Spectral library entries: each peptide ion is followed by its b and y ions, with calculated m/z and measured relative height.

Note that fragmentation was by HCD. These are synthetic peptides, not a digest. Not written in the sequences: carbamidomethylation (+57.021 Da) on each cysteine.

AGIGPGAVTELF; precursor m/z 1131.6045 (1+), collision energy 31
299.171 ... 21.0 b4
396.224 ... 24.0 b5
453.246 ... 54.0 b6
524.283 ... 100.0 b7
623.351 ... 98.0 b8
724.399 ... 19.0 b9
833.440 ... 85.0 y8
853.441 ... 53.0 b10
890.462 ... 67.0 y9
966.525 ... 35.0 b11

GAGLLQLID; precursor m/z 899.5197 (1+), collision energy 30
129.066 ... 3.0 b2
186.087 ... 16.0 b3
247.129 ... 11.0 y2
299.171 ... 86.0 b4
412.255 ... 100.0 b5
488.271 ... 10.0 y4
540.314 ... 49.0 b6
653.398 ... 75.0 b7
766.482 ... 16.0 b8

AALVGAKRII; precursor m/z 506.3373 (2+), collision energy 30
132.102 ... 5.0 y1
143.081 ... 8.0 b2
256.166 ... 60.0 b3
329.224 ... 12.0 y6++
355.234 ... 6.0 b4
378.758 ... 41.0 y7++
384.248 ... 5.0 b8++
401.287 ... 3.0 y3
412.255 ... 2.0 b5
435.300 ... 41.0 y8++
440.790 ... 6.0 b9++
470.819 ... 16.0 y9++
529.382 ... 4.0 y4
600.419 ... 13.0 y5
657.441 ... 100.0 y6
756.509 ... 43.0 y7
869.593 ... 8.0 y8

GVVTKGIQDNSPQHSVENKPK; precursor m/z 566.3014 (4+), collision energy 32
147.113 ... 2.0 y1
157.097 ... 41.0 b2
244.166 ... 27.0 y2
256.166 ... 5.0 b3
357.213 ... 2.0 b4
372.261 ... 3.0 y3
388.544 ... 2.0 y10+++
469.756 ... 10.0 y8++
486.303 ... 5.0 y4
582.312 ... 25.0 y10++
615.346 ... 5.0 y5
625.828 ... 11.0 y11++
630.982 ... 5.0 b18+++
635.997 ... 37.0 y17+++
655.414 ... 2.0 b7
669.680 ... 49.0 y18+++
673.680 ... 1.0 b19+++
682.849 ... 17.0 y12++
702.703 ... 100.0 y19+++
714.414 ... 8.0 y6
740.363 ... 18.0 y13++
801.446 ... 13.0 y7
804.392 ... 13.0 y14++
860.934 ... 5.0 y15++
889.445 ... 40.0 y16++
898.499 ... 3.0 b9
938.505 ... 7.0 y8
953.492 ... 11.0 y17++
1004.016 ... 1.0 y18++
1066.564 ... 1.0 y9
1163.617 ... 3.0 y10

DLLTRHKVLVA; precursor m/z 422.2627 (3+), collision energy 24
189.123 ... 5.0 y2
229.118 ... 23.0 b2
342.202 ... 4.0 b3
432.756 ... 2.0 b7++
462.293 ... 18.0 y8++
482.290 ... 5.0 b8++
518.835 ... 100.0 y9++
538.832 ... 26.0 b9++
575.377 ... 3.0 y10++
588.367 ... 54.0 b10++

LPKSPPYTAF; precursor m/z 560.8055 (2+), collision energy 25
166.086 ... 59.5 y1
211.144 ... 9.5 b2
237.123 ... 60.8 y2
310.692 ... 2.7 b6++
338.171 ... 14.9 y3
339.239 ... 9.5 b3
392.224 ... 4.1 b7++
426.271 ... 9.5 b4
442.747 ... 35.1 b8++
478.266 ... 55.4 b9++
501.234 ... 2.7 y4
504.263 ... 100.0 y9++
523.324 ... 5.4 b5
598.287 ... 6.8 y5
695.340 ... 18.9 y6
782.372 ... 10.8 y7
783.440 ... 35.1 b7
884.488 ... 60.8 b8
910.467 ... 20.3 y8
955.525 ... 45.9 b9
1007.520 ... 32.4 y9

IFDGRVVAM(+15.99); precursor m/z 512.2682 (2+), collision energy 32
166.053 ... 34.0 y1
237.090 ... 21.0 y2
261.160 ... 9.0 b2
336.159 ... 1.0 y3
376.187 ... 1.0 b3
455.726 ... 2.0 y8++
589.309 ... 5.0 b5
648.350 ... 21.0 y6
688.378 ... 6.0 b6
763.377 ... 100.0 y7
787.446 ... 17.0 b7
858.483 ... 15.0 b8
910.445 ... 57.0 y8

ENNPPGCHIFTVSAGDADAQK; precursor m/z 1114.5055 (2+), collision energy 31
147.113 ... 8.0 y1
244.093 ... 18.0 b2
275.171 ... 14.0 y2
346.208 ... 33.0 y3
358.136 ... 10.0 b3
455.188 ... 3.0 b4
461.235 ... 13.0 y4
532.273 ... 25.0 y5
647.299 ... 4.0 y6
704.321 ... 17.0 y7
775.358 ... 10.0 y8
862.390 ... 31.0 y9
887.415 ... 10.0 y17++
906.352 ... 11.0 b8
935.941 ... 100.0 y18++
961.458 ... 9.0 y10
992.963 ... 8.0 y19++
1019.436 ... 10.0 b9
1062.506 ... 18.0 y11
1166.505 ... 7.0 b10
1209.575 ... 20.0 y12
1267.552 ... 3.0 b11
1322.659 ... 9.0 y13
1366.621 ... 6.0 b12
1459.718 ... 6.0 y14
1773.823 ... 9.0 y17
1870.875 ... 3.0 y18
1882.802 ... 4.0 b18

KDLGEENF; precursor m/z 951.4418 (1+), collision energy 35
166.086 ... 13.0 y1
244.129 ... 100.0 b2
280.129 ... 24.0 y2
357.213 ... 83.0 b3
409.172 ... 15.0 y3
414.235 ... 33.0 b4
543.277 ... 85.0 b5
672.320 ... 83.0 b6
708.320 ... 16.0 y6
786.363 ... 54.0 b7